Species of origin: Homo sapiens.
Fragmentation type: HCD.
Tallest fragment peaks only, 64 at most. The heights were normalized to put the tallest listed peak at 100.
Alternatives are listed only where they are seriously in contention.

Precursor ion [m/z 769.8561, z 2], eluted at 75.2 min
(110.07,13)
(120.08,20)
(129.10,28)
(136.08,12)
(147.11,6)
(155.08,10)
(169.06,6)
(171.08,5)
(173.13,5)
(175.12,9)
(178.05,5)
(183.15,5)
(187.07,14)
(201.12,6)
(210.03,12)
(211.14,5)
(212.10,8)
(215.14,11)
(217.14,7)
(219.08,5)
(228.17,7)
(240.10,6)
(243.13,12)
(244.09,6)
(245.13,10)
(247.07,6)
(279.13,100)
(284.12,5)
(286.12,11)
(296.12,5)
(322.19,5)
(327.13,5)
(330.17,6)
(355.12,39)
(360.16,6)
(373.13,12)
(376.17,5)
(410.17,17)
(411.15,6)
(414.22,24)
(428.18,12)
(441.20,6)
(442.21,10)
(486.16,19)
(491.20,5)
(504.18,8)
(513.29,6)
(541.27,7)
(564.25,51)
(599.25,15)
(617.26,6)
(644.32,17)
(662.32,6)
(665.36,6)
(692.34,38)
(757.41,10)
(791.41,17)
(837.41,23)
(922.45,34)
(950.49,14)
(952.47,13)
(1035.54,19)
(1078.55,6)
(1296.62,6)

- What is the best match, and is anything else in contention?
  EGADMLMVKPGMPY - very high

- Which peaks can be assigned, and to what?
  - y2, 279.13
- y5, 564.25
- b4-H2O, 355.12
- y6, 692.34
- y8, 922.45
- int KPGM, 414.22
- y9, 1035.54
- b5-H2O, 486.16
- y7, 791.41
- b6-H2O, 599.25
- b2, 187.07
- immonium Y, 136.08
- b4, 373.13
- int PGM, 286.12
- int ML, 245.13
- int PG, 155.08
- b5, 504.18
- int VK, 228.17
- int ML-CO, 217.14
- int DML, 360.16
- int GAD, 244.09
- int DM, 247.07
- b3-H2O, 240.10
- b6, 617.26
- b2-H2O, 169.06
- int MLM, 376.17
- int DM-CO, 219.08
- int DMLM, 491.20
Likely also present: LESMQIGDTIEFR, charge 2, m/z 769.88; its peaks: y1 175.12, b2 243.13, y2 322.19, b3 330.17, y5 665.36, y7 837.41, y8 950.49, y9 1078.55, y11 1296.62